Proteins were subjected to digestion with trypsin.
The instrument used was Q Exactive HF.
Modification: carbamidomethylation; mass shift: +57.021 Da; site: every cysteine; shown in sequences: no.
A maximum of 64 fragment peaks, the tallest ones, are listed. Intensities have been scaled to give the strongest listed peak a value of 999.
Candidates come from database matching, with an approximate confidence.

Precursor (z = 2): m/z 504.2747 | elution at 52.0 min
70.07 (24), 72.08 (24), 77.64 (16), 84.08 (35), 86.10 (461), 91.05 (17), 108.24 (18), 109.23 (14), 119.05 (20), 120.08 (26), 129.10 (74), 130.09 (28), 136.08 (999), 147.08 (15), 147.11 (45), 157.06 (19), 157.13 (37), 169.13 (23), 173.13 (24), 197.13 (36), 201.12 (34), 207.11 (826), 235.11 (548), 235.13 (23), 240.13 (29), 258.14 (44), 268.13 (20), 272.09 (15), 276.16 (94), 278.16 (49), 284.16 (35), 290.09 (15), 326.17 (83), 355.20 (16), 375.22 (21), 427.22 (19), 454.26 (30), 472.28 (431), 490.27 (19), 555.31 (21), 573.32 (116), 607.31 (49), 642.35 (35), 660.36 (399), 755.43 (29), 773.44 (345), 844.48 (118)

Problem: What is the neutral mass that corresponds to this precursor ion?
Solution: 1006.535 Da; that is (m/z − 1.00728) times 2.

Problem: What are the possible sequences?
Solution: YAISTPVEK, secure

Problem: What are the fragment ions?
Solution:
  70.07 imm P
  72.08 imm V
  84.08 imm K-NH3
  86.10 imm L/I
  129.10 y1-H2O
  130.09 y1-NH3
  136.08 imm Y
  147.11 y1
  169.13 internal PV-CO
  173.13 internal IS-CO
  197.13 internal PV
  201.12 internal IS
  207.11 a2
  235.11 b2
  258.14 y2-H2O
  276.16 y2
  278.16 y5-H2O^2+
  326.17 internal PVE
  375.22 y3
  427.22 internal TPVE
  454.26 y4-H2O
  472.28 y4
  555.31 y5-H2O
  573.32 y5
  642.35 y6-H2O
  660.36 y6
  755.43 y7-H2O
  773.44 y7
  844.48 y8

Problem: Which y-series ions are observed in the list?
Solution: y1, y2, y3, y4, y5, y6, y7 and y8.

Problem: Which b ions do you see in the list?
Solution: b2.